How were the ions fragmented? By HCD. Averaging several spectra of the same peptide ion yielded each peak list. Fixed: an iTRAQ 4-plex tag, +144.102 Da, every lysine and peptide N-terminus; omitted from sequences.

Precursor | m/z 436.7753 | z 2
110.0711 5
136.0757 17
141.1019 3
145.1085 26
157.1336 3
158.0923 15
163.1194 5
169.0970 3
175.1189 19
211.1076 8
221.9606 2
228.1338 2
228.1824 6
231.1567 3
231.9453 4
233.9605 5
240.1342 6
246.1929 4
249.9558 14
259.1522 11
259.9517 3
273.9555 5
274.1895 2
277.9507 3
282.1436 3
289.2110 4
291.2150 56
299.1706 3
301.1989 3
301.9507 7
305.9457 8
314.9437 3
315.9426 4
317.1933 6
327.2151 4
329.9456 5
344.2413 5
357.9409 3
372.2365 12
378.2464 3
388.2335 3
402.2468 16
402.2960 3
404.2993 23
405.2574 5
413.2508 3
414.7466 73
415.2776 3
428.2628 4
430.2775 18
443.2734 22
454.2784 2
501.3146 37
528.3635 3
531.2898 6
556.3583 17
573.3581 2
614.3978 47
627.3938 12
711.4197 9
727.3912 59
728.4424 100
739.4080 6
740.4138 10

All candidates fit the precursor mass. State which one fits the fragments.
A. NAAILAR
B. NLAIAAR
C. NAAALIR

The answer is B. Matched b and y ions: 4 for A, 10 for B and 3 for C.

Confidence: 0.99
Peaks accounted for:
175.12 → y(1)
317.19 → y(3)
430.28 → y(4)
501.31 → y(5)
614.40 → y(6)
259.15 → b(1)
372.24 → b(2)
443.27 → b(3)
556.36 → b(4)
627.39 → b(5)
158.09 → y(1)-NH3
413.25 → y(4)-NH3
231.16 → a(1)
344.24 → a(2)
415.28 → a(3)
528.36 → a(4)
428.26 → parent-NH3++
145.11 → cleaved tag